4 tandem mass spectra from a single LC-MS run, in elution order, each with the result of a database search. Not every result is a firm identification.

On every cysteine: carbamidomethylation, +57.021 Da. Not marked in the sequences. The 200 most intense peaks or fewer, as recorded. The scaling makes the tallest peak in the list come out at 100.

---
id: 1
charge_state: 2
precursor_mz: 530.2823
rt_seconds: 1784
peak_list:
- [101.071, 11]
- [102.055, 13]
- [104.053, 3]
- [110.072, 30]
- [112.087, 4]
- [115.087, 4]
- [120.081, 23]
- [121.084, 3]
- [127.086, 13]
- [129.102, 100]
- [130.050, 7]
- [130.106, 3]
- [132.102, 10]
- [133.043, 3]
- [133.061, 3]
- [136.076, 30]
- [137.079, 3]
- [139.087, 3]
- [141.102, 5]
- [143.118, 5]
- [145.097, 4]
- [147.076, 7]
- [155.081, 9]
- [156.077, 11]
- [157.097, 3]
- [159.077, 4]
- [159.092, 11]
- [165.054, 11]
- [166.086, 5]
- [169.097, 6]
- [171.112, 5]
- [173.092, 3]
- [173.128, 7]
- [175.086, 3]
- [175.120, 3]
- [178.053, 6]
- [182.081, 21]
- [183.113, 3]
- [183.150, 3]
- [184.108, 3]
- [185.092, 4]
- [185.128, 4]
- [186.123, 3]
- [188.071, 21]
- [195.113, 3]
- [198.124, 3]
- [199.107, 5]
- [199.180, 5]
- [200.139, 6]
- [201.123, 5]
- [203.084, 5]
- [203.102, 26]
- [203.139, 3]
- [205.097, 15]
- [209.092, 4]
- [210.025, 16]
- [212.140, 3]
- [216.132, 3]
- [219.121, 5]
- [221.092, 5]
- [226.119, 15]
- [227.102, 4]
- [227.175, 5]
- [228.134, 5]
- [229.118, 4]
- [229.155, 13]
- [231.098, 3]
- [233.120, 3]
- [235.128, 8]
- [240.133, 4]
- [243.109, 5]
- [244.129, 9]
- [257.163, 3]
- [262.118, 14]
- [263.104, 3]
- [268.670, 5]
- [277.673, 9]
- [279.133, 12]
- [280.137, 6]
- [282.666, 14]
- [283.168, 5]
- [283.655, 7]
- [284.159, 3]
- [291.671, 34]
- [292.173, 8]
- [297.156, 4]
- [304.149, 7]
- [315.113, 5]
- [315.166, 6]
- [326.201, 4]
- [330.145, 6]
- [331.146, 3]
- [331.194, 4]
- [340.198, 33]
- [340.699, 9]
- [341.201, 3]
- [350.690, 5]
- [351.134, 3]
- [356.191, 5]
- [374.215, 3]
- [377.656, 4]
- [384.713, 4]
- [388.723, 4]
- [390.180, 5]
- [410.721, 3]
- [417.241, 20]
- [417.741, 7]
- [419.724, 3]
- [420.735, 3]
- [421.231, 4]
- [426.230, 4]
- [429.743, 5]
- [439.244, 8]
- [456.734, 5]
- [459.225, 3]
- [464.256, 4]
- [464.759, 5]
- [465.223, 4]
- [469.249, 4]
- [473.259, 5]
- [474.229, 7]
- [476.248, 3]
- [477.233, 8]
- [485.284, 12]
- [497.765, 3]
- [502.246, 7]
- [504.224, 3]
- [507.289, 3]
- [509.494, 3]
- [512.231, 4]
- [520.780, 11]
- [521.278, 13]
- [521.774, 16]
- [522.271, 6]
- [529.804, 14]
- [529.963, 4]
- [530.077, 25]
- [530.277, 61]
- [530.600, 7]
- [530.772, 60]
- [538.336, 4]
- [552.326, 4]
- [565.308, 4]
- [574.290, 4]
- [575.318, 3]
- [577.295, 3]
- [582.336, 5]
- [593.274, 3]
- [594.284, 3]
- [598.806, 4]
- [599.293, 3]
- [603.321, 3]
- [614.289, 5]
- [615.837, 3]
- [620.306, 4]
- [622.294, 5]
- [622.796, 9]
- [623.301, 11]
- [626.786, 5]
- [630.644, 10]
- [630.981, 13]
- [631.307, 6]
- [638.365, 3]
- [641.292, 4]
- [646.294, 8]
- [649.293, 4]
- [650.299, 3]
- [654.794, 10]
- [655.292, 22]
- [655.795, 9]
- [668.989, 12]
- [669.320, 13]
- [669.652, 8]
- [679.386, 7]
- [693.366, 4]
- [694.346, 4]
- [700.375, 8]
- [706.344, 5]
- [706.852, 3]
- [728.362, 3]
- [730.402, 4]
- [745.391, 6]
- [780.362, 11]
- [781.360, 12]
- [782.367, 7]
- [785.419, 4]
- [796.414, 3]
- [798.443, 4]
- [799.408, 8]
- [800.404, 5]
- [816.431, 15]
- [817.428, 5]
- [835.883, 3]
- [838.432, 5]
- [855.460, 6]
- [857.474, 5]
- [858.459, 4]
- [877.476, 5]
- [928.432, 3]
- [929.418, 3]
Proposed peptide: DKAKINQGW
Confidence: 0.70
Other candidates: another sequence or form, 0.30
Interpreted peaks: immonium Q at 101.071, immonium W at 159.092, y1 at 205.097, a2 at 216.132, b2-H2O at 226.119, b2-NH3 at 227.102, b2 at 244.129, y2 at 262.118, b3-H2O at 297.156, b3 at 315.166, y3 at 390.180, b8-NH3++ at 419.724, b4-NH3 at 426.230, y8-NH3++ at 464.256, y4 at 504.224, precursor-H2O++ at 521.278, precursor-NH3++ at 521.774, precursor-NH3++ iso1 at 522.271, precursor++ at 530.277, b5-H2O at 538.336, y6-NH3 at 728.362, y6 at 745.391, b7 at 798.443, y7-NH3 at 799.408, y7-NH3 iso1 at 800.404, y7 at 816.431, y7 iso1 at 817.428, b8-NH3 at 838.432, b8 at 855.460

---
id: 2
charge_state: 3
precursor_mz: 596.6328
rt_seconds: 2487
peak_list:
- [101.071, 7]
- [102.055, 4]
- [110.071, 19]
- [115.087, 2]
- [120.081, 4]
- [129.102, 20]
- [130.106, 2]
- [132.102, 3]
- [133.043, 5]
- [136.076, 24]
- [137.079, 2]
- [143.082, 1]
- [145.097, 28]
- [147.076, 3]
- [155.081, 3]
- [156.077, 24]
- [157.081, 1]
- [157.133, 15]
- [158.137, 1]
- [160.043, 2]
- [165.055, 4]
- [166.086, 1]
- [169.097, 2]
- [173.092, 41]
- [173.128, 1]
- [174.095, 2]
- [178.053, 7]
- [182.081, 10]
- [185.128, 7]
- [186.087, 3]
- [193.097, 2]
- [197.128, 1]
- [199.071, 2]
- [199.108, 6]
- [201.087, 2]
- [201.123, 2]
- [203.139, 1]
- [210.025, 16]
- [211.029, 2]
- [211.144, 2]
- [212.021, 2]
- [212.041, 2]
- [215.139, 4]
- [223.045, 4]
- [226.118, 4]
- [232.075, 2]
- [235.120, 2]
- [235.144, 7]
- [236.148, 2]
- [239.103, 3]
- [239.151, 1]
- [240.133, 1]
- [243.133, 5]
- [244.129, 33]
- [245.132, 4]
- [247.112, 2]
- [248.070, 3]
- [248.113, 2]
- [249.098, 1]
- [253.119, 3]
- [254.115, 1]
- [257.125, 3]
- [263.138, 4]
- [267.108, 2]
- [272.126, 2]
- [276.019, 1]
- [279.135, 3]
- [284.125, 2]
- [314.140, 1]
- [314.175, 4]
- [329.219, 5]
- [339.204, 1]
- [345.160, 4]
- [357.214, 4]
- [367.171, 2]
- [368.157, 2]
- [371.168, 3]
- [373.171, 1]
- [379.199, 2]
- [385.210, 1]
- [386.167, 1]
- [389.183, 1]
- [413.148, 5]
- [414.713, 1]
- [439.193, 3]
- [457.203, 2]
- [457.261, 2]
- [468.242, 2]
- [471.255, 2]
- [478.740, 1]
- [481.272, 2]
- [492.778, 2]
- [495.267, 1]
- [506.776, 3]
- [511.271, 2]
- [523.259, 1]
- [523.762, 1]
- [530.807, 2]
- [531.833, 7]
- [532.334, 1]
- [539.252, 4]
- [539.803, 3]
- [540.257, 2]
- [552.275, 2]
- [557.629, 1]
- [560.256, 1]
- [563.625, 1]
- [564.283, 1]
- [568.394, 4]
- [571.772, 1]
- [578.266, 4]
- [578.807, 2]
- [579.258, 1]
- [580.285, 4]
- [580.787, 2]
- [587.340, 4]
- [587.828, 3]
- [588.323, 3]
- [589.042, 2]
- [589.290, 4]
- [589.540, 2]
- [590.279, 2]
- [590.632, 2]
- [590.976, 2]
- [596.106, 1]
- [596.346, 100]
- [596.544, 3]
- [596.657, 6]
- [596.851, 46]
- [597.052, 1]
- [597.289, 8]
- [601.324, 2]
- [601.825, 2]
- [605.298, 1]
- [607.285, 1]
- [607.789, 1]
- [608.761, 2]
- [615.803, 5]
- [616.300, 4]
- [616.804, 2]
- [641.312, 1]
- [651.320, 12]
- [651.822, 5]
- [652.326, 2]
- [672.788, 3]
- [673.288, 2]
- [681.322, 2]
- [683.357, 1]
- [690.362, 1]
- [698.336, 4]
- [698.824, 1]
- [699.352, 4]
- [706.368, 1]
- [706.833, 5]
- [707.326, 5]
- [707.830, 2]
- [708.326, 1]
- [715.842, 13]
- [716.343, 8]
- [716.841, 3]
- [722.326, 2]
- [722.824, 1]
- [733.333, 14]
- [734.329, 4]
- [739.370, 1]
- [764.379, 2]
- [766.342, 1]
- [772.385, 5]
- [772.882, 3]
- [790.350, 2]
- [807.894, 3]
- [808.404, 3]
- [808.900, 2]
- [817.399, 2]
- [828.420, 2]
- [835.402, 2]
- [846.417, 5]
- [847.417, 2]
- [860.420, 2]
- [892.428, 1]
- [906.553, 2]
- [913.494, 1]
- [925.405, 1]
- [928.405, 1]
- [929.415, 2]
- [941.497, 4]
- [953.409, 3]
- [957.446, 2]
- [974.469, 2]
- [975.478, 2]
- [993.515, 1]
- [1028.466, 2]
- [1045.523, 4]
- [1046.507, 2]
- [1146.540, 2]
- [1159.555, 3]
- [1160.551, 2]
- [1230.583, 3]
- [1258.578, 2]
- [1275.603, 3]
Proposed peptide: not identified

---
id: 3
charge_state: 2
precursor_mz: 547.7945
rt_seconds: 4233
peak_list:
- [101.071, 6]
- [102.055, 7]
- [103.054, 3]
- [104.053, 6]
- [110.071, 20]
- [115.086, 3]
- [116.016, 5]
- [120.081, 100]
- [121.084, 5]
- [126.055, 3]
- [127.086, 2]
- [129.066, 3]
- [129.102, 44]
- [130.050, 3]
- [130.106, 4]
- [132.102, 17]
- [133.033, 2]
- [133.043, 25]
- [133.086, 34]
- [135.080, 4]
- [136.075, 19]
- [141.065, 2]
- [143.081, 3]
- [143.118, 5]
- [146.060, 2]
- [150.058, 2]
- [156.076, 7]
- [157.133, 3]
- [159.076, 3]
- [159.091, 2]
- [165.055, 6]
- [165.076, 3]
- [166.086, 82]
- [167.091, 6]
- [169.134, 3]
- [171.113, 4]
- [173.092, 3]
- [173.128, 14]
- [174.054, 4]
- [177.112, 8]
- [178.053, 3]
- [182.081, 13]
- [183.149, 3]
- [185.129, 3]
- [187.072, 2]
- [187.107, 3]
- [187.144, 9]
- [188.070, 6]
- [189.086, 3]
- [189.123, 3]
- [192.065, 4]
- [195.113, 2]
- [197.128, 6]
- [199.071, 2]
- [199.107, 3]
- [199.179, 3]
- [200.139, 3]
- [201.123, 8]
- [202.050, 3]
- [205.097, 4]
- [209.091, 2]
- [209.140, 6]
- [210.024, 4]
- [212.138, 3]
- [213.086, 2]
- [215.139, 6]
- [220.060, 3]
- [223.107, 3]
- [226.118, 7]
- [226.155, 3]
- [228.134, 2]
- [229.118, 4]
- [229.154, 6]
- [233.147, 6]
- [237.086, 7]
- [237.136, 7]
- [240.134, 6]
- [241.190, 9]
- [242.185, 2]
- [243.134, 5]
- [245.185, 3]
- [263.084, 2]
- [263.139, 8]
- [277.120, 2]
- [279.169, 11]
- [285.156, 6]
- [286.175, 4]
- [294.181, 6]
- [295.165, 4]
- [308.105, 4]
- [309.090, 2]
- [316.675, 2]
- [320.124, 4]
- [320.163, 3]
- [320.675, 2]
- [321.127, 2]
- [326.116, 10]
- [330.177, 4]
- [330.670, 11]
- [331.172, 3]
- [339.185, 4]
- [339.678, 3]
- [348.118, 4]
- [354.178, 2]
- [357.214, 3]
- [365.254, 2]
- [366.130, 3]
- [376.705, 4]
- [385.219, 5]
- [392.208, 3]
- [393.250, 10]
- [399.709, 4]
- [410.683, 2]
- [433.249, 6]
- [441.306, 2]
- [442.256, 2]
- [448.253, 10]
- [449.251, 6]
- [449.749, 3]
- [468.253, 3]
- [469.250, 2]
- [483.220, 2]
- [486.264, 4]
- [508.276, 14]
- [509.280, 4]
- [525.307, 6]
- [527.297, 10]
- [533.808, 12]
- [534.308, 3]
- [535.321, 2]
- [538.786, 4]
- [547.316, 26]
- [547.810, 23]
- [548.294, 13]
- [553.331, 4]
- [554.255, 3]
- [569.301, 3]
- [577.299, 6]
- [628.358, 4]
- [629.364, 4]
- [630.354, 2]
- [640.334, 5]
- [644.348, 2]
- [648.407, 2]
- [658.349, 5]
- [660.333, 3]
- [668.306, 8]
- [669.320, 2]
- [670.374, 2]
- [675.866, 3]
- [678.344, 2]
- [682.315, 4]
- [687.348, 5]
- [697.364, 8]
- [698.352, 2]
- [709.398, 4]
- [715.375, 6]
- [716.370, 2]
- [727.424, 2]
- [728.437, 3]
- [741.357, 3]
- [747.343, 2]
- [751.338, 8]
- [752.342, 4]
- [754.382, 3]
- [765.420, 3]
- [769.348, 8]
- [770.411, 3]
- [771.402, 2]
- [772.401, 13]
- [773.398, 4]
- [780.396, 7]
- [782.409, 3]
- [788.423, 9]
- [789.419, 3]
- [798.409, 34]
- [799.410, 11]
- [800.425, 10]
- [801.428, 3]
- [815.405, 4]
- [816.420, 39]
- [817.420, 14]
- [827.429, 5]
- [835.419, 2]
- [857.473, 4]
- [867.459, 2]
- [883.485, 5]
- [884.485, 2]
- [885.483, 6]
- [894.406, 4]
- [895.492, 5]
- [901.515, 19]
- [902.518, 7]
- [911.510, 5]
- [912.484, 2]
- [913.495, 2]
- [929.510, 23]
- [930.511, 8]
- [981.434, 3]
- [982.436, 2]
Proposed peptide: ESIRTAGTLF
Confidence: 0.98
PTMs: none; Calculated monoisotopic mass: 1093.5768 Da; Explained intensity: 35%
Interpreted peaks: a1 at 102.055, immonium F at 120.081, immonium F iso1 at 121.084, y1 at 166.086, y1 iso1 at 167.091, a2 at 189.086, b2-H2O at 199.071, y2 at 279.169, b5-H2O++ at 285.156, b6-H2O++ at 320.675, b8-H2O++ at 399.709, b4-H2O at 468.253, b4 at 486.264, y5 at 508.276, y5 iso1 at 509.280, precursor-H2O++ at 538.786, b5-H2O at 569.301, a6 at 630.354, b6-H2O at 640.334, b6 at 658.349, b7-H2O at 697.364, b7-NH3 at 698.352, b7 at 715.375, y7 at 765.420, a8 at 788.423, a8 iso1 at 789.419, b8-H2O at 798.409, b8-H2O iso1 at 799.410, b8 at 816.420, b8 iso1 at 817.420, a9 at 901.515, a9 iso1 at 902.518, b9-H2O at 911.510, b9-NH3 at 912.484, b9-NH3 iso1 at 913.495, b9 at 929.510, b9 iso1 at 930.511

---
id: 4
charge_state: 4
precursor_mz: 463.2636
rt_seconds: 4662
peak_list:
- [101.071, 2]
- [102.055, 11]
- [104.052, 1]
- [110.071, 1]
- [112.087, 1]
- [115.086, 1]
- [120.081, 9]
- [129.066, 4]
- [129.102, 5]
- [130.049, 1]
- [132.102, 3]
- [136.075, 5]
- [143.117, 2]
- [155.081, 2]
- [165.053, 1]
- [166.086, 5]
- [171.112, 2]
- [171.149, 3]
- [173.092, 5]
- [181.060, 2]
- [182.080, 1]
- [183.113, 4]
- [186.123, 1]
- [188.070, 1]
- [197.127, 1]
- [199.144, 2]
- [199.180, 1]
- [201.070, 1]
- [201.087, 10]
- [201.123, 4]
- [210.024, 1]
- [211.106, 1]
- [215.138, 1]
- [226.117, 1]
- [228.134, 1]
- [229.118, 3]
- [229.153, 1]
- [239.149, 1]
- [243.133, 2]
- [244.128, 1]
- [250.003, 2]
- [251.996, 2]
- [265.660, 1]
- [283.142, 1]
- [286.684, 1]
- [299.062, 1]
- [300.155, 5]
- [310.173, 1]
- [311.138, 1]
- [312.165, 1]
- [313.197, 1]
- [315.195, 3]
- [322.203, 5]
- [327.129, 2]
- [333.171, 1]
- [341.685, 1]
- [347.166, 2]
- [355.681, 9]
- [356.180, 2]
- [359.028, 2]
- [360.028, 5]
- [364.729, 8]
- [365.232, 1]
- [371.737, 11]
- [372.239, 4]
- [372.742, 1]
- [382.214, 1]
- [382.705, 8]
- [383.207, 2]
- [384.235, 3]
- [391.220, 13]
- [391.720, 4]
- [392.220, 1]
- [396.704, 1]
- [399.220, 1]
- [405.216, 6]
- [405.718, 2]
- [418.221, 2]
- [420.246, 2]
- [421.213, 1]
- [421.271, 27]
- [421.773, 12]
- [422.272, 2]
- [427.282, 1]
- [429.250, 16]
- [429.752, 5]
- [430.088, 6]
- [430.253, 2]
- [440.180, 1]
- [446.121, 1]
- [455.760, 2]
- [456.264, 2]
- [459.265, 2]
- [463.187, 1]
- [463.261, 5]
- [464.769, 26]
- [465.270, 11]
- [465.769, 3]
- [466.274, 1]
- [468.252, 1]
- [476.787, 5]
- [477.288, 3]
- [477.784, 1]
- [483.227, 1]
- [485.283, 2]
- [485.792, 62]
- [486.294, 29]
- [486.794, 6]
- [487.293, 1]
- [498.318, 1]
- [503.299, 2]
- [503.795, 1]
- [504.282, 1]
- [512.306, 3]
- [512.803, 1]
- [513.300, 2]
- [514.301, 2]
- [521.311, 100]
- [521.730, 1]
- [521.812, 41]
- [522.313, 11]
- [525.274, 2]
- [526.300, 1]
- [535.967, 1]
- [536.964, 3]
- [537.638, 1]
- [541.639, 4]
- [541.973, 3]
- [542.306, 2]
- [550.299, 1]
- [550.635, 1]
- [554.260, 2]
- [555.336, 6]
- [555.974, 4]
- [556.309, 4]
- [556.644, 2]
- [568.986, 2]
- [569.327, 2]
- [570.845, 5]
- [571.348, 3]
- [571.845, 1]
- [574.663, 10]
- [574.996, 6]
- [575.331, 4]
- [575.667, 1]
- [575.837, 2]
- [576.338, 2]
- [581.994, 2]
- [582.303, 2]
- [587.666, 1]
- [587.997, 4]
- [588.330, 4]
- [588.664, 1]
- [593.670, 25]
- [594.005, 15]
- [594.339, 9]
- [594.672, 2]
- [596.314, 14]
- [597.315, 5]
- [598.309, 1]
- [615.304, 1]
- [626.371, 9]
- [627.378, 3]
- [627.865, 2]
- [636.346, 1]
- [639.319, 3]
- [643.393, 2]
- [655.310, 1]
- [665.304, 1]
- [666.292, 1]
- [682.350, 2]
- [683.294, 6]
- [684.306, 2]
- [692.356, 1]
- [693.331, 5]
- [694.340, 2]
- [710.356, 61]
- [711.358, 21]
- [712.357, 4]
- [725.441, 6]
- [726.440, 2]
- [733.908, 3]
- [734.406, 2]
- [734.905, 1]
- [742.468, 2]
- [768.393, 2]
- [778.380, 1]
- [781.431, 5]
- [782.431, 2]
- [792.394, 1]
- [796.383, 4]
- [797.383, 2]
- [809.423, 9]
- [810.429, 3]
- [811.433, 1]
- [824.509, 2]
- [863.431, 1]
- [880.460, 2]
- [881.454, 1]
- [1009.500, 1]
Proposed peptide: AGVRPDNVAEVVAGARRL
Confidence: 0.90
PTMs: none; Calculated monoisotopic mass: 1849.0282 Da; Explained intensity: 71%
Interpreted peaks: a2 at 101.071, immonium E at 102.055, immonium R-NH3 at 112.087, b2 at 129.066, y1 at 132.102, int(VA-CO) at 143.117, int(VA) at 171.112, int(VV-CO) at 171.149, int(AE-CO) at 173.092, int(VV) at 199.144, int(AE) at 201.087, int(EV-CO) at 201.123, int(EV-H2O) at 211.106, y6+++ at 215.138, b3 at 228.134, int(EV) at 229.118, y5++ at 286.684, int(VAE) at 300.155, int(GVR) at 313.197, y6++ at 322.203, int(PDN) at 327.129, b7-NH3++ at 347.166, b7++ at 355.681, b7++ iso1 at 356.180, y7++ at 371.737, y7++ iso1 at 372.239, y7++ iso2 at 372.742, b4 at 384.235, b8-NH3++ at 396.704, int(VAEV) at 399.220, b8++ at 405.216, b8++ iso1 at 405.718, y8++ at 421.271, y8++ iso1 at 421.773, y8++ iso2 at 422.272, precursor++++ at 463.261, int(VRPD) at 468.252, y9-H2O++ at 476.787, y9-H2O++ iso1 at 477.288, int(RPDN) at 483.227, y9++ at 485.792, y9++ iso1 at 486.294, y9++ iso2 at 486.794, y9++ iso3 at 487.293, y4-NH3 at 498.318, y10-H2O++ at 512.306, y10-H2O++ iso1 at 512.803, y10-H2O++ iso2 at 513.300, y10++ at 521.311, y10++ iso1 at 521.812, y10++ iso2 at 522.313, y15+++ at 541.639, y15+++ iso1 at 541.973, y15+++ iso2 at 542.306, y5-NH3 at 555.336, y11++ at 570.845, y11++ iso1 at 571.348, y11++ iso2 at 571.845, y16+++ at 574.663, y16+++ iso1 at 574.996, y16+++ iso2 at 575.331, y16+++ iso3 at 575.667, y17+++ at 593.670, y17+++ iso1 at 594.005, y17+++ iso2 at 594.339, y17+++ iso3 at 594.672, b6 at 596.314, b6 iso1 at 597.315, y6-NH3 at 626.371, y6-NH3 iso1 at 627.378, y12++ at 627.865, y6 at 643.393, b7-NH3 at 693.331, b7-NH3 iso1 at 694.340, b7 at 710.356, b7 iso1 at 711.358, b7 iso2 at 712.357, y7-NH3 at 725.441, y7-NH3 iso1 at 726.440, y14++ at 733.908, y14++ iso1 at 734.406, y14++ iso2 at 734.905, y7 at 742.468, a8 at 781.431, a8 iso1 at 782.431, b8-NH3 at 792.394, b8 at 809.423, b8 iso1 at 810.429, b8 iso2 at 811.433, y8-NH3 at 824.509, b9-NH3 at 863.431, b9 at 880.460, b10 at 1009.500

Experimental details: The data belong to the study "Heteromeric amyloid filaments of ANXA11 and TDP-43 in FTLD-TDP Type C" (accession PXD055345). Species sampled: Homo sapiens. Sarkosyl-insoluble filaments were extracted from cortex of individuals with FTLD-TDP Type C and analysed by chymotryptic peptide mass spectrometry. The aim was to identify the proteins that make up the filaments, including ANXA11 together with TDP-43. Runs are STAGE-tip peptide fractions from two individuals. The digest was prepared with chymotrypsin. Setup: Q Exactive Plus, HCD.